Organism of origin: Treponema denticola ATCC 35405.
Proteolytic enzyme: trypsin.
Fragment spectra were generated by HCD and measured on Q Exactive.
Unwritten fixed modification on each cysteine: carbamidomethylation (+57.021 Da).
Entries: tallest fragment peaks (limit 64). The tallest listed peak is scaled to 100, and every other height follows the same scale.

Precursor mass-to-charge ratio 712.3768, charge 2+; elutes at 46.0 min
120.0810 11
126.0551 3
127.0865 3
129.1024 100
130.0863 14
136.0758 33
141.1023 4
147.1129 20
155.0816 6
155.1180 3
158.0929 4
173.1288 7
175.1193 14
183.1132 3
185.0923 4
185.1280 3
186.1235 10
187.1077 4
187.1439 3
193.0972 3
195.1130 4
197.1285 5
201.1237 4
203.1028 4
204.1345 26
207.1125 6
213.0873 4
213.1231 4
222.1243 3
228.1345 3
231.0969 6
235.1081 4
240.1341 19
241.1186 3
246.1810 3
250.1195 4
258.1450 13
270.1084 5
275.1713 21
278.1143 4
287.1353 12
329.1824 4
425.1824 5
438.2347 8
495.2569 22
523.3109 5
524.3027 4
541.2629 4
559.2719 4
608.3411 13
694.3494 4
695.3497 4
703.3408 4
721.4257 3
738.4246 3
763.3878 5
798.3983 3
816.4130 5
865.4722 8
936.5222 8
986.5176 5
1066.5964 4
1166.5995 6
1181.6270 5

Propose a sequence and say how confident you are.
{"KETEAGSILGYAGK": 0.99}

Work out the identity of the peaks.
129.1024 y1-H2O, 130.0863 y1-NH3, 136.0758 immonium Y, 147.1129 y1, 173.1288 int SI-CO, 183.1132 int SI-H2O, 186.1235 y2-H2O, 187.1077 y2-NH3, 201.1237 int SI, 203.1028 int ET-CO, 204.1345 y2, 207.1125 int YA-CO, 213.0873 int ET-H2O, 231.0969 int ET, 235.1081 int YA, 240.1341 b2-H2O, 241.1186 b2-NH3, 258.1450 b2, 275.1713 y3, 329.1824 int AGSI, 438.2347 y4, 495.2569 y5, 541.2629 b5-H2O, 559.2719 b5, 608.3411 y6, 721.4257 y7, 798.3983 b8-H2O, 816.4130 b8, 865.4722 y9, 936.5222 y10, 986.5176 b10, 1166.5995 y12

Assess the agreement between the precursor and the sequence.
Since the calculated m/z is 712.3750, the error works out to +2.5 ppm.

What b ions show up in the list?
b2, b5, b8 and b10.

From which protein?
Peptidase M23 domain-containing protein (TDE_1929, Q73LD6), residues 107 to 120.